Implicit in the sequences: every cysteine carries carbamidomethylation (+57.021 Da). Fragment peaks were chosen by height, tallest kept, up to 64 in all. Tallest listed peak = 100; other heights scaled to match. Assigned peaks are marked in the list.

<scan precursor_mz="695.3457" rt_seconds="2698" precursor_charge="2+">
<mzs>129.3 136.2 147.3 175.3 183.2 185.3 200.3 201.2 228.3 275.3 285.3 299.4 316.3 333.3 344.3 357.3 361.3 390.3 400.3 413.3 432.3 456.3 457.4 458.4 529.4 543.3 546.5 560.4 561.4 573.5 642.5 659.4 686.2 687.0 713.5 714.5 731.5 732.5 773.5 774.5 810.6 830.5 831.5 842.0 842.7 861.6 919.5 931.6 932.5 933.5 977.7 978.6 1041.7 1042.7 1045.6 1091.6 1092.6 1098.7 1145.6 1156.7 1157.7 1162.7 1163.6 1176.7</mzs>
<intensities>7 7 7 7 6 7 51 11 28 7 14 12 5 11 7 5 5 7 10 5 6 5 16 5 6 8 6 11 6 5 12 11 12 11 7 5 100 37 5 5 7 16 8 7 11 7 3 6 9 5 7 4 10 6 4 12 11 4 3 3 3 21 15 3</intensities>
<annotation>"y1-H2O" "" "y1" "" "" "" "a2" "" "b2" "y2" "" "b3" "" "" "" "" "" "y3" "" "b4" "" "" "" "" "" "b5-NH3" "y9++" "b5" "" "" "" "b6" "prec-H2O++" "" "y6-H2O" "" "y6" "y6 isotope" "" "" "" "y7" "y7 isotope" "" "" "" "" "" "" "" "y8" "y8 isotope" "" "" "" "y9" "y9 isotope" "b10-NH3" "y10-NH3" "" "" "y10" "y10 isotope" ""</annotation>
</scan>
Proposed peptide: NIANM[Oxidation]VPPFDQK
P(correct): 0.99
Modified residues: oxidation on M5 | Calculated mass: 1388.6758 Da | Precursor error: +0.7 ppm | Backbone bonds with an ion: 8 of 11 | Order not fixed by the main ion series: N1-I2, P7-F9

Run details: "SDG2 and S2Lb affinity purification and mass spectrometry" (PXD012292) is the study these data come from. Source species: Arabidopsis thaliana. The digest was prepared with trypsin. Measured on Orbitrap Fusion. MS2 resolution: low (0.5 m/z tolerance).